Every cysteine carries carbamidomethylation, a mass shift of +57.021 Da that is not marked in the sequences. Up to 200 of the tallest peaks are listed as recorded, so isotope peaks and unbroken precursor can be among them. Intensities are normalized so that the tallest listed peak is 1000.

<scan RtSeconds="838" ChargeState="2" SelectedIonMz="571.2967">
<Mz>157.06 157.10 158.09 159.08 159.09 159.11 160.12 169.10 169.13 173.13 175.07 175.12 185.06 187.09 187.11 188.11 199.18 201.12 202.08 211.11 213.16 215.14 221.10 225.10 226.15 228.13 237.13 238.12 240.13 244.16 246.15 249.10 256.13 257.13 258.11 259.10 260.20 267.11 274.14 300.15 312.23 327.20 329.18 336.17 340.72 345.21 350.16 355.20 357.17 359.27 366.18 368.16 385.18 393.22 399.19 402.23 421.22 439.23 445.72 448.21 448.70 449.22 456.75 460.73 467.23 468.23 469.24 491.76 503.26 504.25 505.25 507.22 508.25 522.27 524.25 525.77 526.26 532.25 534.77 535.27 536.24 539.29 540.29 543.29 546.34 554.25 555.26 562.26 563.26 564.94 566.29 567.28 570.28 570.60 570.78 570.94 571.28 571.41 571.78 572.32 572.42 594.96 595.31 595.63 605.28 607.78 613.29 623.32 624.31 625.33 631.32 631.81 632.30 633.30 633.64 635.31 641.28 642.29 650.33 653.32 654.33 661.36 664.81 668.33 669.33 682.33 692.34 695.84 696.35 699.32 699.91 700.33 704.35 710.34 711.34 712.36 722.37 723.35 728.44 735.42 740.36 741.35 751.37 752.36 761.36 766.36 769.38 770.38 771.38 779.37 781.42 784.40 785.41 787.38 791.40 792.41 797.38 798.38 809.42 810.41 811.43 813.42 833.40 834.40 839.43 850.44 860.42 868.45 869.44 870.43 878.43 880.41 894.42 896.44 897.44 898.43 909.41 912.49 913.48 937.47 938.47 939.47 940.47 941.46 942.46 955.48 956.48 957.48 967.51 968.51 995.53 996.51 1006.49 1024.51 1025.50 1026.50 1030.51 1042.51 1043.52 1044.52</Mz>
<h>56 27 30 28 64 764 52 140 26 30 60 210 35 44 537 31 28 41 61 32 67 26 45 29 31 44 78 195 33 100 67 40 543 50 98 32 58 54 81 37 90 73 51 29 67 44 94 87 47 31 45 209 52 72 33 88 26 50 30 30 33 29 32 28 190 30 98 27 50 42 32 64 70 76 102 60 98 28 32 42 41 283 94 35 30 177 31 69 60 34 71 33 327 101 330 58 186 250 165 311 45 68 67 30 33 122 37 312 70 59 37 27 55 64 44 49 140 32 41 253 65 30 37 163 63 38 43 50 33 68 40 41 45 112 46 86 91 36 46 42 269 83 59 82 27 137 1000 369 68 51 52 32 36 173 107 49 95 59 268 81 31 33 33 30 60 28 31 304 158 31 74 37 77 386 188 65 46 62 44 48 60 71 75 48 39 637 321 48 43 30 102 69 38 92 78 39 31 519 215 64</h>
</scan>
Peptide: VSSVTEHVGVQ
Estimated probability: 99%
Precursor error: +1.2 ppm
Share of listed intensity explained: 48%
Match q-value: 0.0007
Peaks accounted for:
157.06	int SS-H2O
157.10	int VG
159.11	a_2
160.12	a_2 isotope
169.10	b_2-H2O
173.13	int VT-CO
175.07	int SS
187.11	b_2
188.11	b_2 isotope
201.12	int VT
228.13	y_2-H2O
237.13	int HV
249.10	int EH-H2O
256.13	b_3-H2O
257.13	b_3-H2O isotope
267.11	int EH
274.14	b_3
355.20	b_4-H2O
366.18	int EHV
368.16	int TEH
393.22	int HVGV
402.23	y_4
467.23	int VTEH
468.23	int VTEH isotope
469.24	y_9-H2O++
522.27	y_5-NH3
539.29	y_5
540.29	y_5 isotope
650.33	y_6-H2O
668.33	y_6
669.33	y_6 isotope
712.36	a_7
740.36	b_7
741.35	b_7 isotope
751.37	y_7-H2O
752.36	y_7-NH3
769.38	y_7
770.38	y_7 isotope
771.38	y_7 2nd isotope
811.43	a_8
839.43	b_8
850.44	y_8-H2O
868.45	y_8
878.43	b_9-H2O
896.44	b_9
897.44	b_9 isotope
937.47	y_9-H2O
955.48	y_9
956.48	y_9 isotope
957.48	y_9 2nd isotope
1024.51	y_10-H2O
1042.51	y_10
1043.52	y_10 isotope
1044.52	y_10 2nd isotope

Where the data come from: Sample: Nicotiana benthamiana. Recorded for this sample: material: leaf; treatment: vehicle (DMSO). Protease for the digest: trypsin. Instrument: Q Exactive; fragmentation: HCD.